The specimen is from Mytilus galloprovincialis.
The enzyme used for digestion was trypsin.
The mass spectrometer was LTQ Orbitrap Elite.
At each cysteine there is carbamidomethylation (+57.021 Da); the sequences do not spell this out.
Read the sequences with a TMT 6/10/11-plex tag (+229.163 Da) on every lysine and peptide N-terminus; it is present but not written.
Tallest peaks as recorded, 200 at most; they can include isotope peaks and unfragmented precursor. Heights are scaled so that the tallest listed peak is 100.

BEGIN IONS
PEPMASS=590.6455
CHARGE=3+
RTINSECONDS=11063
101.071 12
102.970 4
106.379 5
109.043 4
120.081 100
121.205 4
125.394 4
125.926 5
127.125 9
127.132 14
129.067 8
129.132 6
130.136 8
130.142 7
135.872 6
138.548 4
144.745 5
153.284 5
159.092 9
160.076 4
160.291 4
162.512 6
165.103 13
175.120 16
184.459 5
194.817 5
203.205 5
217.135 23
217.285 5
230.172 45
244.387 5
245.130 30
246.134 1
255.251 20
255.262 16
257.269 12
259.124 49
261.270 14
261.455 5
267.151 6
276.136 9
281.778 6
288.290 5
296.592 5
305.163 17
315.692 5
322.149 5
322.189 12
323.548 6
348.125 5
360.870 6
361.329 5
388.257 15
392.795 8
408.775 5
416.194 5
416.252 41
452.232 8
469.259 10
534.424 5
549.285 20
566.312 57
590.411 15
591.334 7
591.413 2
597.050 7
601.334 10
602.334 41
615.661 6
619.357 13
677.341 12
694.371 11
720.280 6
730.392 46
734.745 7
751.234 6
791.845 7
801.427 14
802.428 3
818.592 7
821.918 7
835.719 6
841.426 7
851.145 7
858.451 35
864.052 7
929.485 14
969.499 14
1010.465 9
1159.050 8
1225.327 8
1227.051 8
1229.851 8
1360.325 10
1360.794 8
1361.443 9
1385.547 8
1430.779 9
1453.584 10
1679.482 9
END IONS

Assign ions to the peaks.
- F immonium, 120.081
- y4, 566.312
- b3, 730.392
- cleaved tag, 230.172
- b1, 416.252
- b2, 602.334
- b5, 858.451
- int PF, 245.130
- int PF-CO, 217.135
- y4-NH3, 549.285
- y2-NH3, 305.163
- y1, 175.120
- a1, 388.257
- b6, 929.485
- b4, 801.427
- reporter ion, 127.132
- y8, 969.499
- Q immonium, 101.071
- y2, 322.189
- y5-NH3, 677.341
- y5, 694.371
- y3, 469.259
- reporter ion, 127.125
- int FQ, 276.136
- W immonium, 159.092
- y3-NH3, 452.232
- int AG, 129.067
- reporter ion, 130.136
- reporter ion, 130.142
- reporter ion, 129.132
- b4 13C, 802.428
- int PF 13C, 246.134

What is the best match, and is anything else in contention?
WWQAGAFQPFFR
Certainty: 0.99

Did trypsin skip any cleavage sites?
The peptide contains none.

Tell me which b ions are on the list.
b1, b2, b3, b4, b5 and b6.